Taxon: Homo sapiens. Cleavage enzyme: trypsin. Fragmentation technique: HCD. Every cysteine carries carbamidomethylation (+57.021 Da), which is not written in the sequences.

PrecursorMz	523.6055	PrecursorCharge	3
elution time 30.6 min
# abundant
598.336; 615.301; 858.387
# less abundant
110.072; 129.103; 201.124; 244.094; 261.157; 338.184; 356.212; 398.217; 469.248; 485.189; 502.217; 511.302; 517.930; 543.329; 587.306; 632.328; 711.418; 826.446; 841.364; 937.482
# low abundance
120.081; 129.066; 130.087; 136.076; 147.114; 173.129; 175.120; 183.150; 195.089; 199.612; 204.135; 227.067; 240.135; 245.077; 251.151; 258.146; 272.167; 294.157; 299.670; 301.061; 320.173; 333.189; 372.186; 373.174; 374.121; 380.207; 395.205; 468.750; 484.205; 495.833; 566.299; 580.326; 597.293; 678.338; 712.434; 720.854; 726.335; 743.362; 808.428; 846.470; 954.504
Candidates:
#1 KEDEIQDISLHGGK, probability 0.99
PTMs: none
Elemental formula: C66H109N19O25
Monoisotopic mass: 1567.7842 Da
Mass error: +6.7 ppm
Intensity explained: 88%
Organism: Homo sapiens
Precursor neutral mass: 1567.795 Da
Order taken from the database: none
Assigned peaks: 110.072 = imm H, 129.103 = y1-H2O, 130.087 = y1-NH3, 147.114 = y1, 173.129 = internal IS-CO, 195.089 = internal HG, 199.612 = y4++, 201.124 = internal IS, 204.135 = y2, 227.067 = internal ED-H2O, 240.135 = b2-H2O, 244.094 = internal QD, 245.077 = internal ED, 251.151 = internal LH, 258.146 = b2, 261.157 = y3, 299.670 = y6++, 320.173 = internal SLH-H2O, 338.184 = internal SLH, 356.212 = y7++, 372.186 = b6++, 373.174 = b3, 374.121 = internal EDE, 380.207 = y4-H2O, 395.205 = internal SLHG, 398.217 = y4, 468.750 = y9-H2O++, 469.248 = y9-NH3++, 484.205 = b4-H2O, 485.189 = b4-NH3, 502.217 = b4, 511.302 = y5, 517.930 = precursor-NH3+++, 580.326 = y6-H2O, 587.306 = a5, 597.293 = b5-H2O, 598.336 = y6, 615.301 = b5, 711.418 = y7, 720.854 = y13++, 726.335 = b6-NH3, 743.362 = b6, 808.428 = y8-H2O, 826.446 = y8, 841.364 = b7-NH3, 858.387 = b7, 937.482 = y9-NH3, 954.504 = y9